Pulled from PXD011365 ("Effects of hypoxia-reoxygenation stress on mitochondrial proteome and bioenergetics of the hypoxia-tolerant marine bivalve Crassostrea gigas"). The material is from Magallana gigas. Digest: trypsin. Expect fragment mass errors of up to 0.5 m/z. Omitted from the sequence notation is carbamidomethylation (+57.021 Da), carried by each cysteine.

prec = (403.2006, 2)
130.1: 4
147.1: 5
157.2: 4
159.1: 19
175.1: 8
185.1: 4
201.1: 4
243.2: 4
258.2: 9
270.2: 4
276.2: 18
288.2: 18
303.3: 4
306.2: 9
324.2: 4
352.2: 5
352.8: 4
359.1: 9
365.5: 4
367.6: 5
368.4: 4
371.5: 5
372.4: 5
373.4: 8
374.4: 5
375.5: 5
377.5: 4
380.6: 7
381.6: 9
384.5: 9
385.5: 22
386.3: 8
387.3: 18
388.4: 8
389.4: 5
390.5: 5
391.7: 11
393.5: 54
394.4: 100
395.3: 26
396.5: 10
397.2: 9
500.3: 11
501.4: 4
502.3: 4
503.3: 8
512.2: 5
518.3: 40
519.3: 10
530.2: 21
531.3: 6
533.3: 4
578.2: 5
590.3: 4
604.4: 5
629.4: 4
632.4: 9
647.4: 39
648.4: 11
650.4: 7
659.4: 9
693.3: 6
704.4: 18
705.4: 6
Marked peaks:
* 147.1 = y1 +K
* 276.2 = y2 +E
* 518.3 = y4 +IE
* 647.4 = y5 +E
* 324.2 = y5++
* 704.4 = y6 +G
* 159.1 = b2 +TG
* 288.2 = b3 +E
* 530.2 = b5 +IE
* 659.4 = b6 +E
* 130.1 = y1-NH3
* 258.2 = y2-H2O
* 387.3 = y3-H2O
* 500.3 = y4-H2O
* 629.4 = y5-H2O
* 270.2 = b3-H2O
* 512.2 = b5-H2O
* 502.3 = a5
* 394.4 = precursor-H2O++
* 519.3 = y4 isotope
* 531.3 = b5 isotope
* 648.4 = y5 isotope
* 705.4 = y6 isotope
Peptide candidates: {"TGEIEEK": "98%"}
Formula: C33H56N8O15; Calculated mass: 804.3865 Da; Error: +0.2 ppm; Explained intensity: 53%; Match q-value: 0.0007; Order not shown by the fragments: I4-E5